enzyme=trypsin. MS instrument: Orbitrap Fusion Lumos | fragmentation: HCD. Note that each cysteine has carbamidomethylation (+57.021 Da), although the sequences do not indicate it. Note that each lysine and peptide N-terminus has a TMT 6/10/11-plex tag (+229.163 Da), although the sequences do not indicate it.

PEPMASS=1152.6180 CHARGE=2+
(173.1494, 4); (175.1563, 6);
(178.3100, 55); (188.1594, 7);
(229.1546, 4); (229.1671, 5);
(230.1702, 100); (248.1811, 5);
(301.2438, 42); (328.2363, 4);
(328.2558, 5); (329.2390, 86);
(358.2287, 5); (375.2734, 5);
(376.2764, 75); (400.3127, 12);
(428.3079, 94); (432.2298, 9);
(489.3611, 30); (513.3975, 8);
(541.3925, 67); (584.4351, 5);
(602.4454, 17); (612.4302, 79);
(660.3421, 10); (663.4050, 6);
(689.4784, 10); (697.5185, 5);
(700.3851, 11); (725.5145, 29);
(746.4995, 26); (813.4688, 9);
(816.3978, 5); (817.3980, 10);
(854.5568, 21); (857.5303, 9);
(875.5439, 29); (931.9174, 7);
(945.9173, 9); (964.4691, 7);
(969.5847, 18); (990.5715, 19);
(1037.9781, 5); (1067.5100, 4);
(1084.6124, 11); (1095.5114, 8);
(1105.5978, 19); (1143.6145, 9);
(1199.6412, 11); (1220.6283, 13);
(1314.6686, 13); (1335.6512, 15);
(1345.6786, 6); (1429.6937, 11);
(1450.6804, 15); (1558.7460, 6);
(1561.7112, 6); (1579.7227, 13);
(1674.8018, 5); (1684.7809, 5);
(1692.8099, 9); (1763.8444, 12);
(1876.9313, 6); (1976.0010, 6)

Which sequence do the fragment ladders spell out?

The neutral mass is 2303.221 Da for the 2+ precursor at m/z 1152.6180.

y ladder, starting at 19.018 for water plus a proton, read from the C-terminus:
y1 376.2764: +357.2586 = K(+229.16)
y2 489.3611: +113.0847 = L/I
y3 602.4454: +113.0843 = L/I
y4 689.4784: +87.0330 = S
y5 746.4995: +57.0211 = G
y6 875.5439: +129.0444 = E
y7 990.5715: +115.0276 = D
y8 1105.5978: +115.0263 = D
y9 1220.6283: +115.0305 = D
y10 1335.6512: +115.0229 = D
y11 1450.6804: +115.0292 = D
y12 1579.7227: +129.0423 = E
y13 1692.8099: +113.0872 = L/I
y14 1763.8444: +71.0345 = A
y15 1876.9313: +113.0869 = L/I
y16 1976.0010: +99.0697 = V
Last y ion to whole peptide (MH+): 328.23 = V with the terminal +229.16

b ladder as read from the N-terminus, with a proton (1.007) as the base:
b1 329.2390: +328.2317 = V with the terminal +229.16
b2 428.3079: +99.0689 = V
b3 541.3925: +113.0846 = L/I
b4 612.4302: +71.0377 = A
b5 725.5145: +113.0843 = L/I
b6 854.5568: +129.0423 = E
b7 969.5847: +115.0279 = D
b8 1084.6124: +115.0277 = D
b9 1199.6412: +115.0288 = D
b10 1314.6686: +115.0274 = D
b11 1429.6937: +115.0251 = D
b12 1558.7460: +129.0523 = E

The matching sequence is VVLALEDDDDDEGSLIK, which has a calculated mass of 2303.215 Da. Telling L from I takes more than these masses.

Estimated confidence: 99%
Marked peaks: 230.1702 -> tag ion | 428.3079 -> b2 | 329.2390 -> b1 | 612.4302 -> b4 | 376.2764 -> y1 | 541.3925 -> b3 | 301.2438 -> a1 | 489.3611 -> y2 | 725.5145 -> b5 | 875.5439 -> y6 | 746.4995 -> y5 | 854.5568 -> b6 | 990.5715 -> y7 | 1105.5978 -> y8 | 969.5847 -> b7 | 602.4454 -> y3 | 1450.6804 -> y11 | 1335.6512 -> y10 | 1220.6283 -> y9 | 1314.6686 -> b10 | 1579.7227 -> y12 | 400.3127 -> a2 | 1763.8444 -> y14 | 1429.6937 -> b11 | 1084.6124 -> b8 | 1199.6412 -> b9 | 689.4784 -> y4 | 1692.8099 -> y13 | 1143.6145 -> precursor-H2O++ | 857.5303 -> y6-H2O | 513.3975 -> a3 | 1876.9313 -> y15 | 1558.7460 -> b12 | 1561.7112 -> y12-H2O | 1976.0010 -> y16 | 1674.8018 -> y13-H2O | 1684.7809 -> b14-H2O | 584.4351 -> y3-H2O | 697.5185 -> a5